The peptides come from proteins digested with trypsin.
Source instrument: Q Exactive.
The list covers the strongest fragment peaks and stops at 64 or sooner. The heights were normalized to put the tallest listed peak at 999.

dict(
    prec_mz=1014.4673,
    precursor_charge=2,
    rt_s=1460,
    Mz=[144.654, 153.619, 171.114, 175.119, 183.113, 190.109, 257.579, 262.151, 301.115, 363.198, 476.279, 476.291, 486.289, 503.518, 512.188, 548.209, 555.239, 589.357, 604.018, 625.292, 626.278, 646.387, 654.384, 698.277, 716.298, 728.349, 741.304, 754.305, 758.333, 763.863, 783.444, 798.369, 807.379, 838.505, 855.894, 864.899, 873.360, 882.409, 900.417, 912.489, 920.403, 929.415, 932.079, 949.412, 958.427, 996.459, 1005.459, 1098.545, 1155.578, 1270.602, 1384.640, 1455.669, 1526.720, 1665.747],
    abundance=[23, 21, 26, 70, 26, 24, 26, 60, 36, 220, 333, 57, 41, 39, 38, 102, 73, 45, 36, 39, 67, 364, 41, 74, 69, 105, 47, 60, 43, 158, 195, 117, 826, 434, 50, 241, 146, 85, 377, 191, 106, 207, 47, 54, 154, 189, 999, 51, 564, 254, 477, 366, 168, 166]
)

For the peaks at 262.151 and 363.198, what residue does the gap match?
The distance between the peaks is 101.047, which fits the residue mass of threonine (T), 101.048.

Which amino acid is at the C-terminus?
R, arginine.

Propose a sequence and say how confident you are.
LGEN[Deamidated]SAANDGGEEHGIITSR, secure, 99%

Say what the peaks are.
y1+ 175.119; y2+ 262.151; y3+ 363.198; y4+ 476.279; y5+ 589.357; y6+ 646.387; y7+ 783.444; y8+ 912.489; y10+ 1098.545; y11+ 1155.578; y12+ 1270.602; y13+ 1384.640; y14+ 1455.669; y14++ 728.349; y15+ 1526.720; y15++ 763.863; y16++ 807.379; y17++ 864.899; y18++ 929.415; b2+ 171.114; b8+ 758.333; b9+ 873.360; b17+ 1665.747; y16-H2O++ 798.369; y17-H2O++ 855.894; y18-H2O++ 920.403; y19-NH3++ 949.412; b6-H2O+ 555.239; b7-H2O+ 626.278; b8-NH3+ 741.304; parent-H2O++ 1005.459; int AND 301.115

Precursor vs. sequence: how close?
The error is +0.4 ppm relative to the theoretical m/z of 1014.4669.

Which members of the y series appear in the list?
y1, y2, y3, y4, y5, y6, y7, y8, y10, y11, y12, y13, y14, y15, y16, y17 and y18.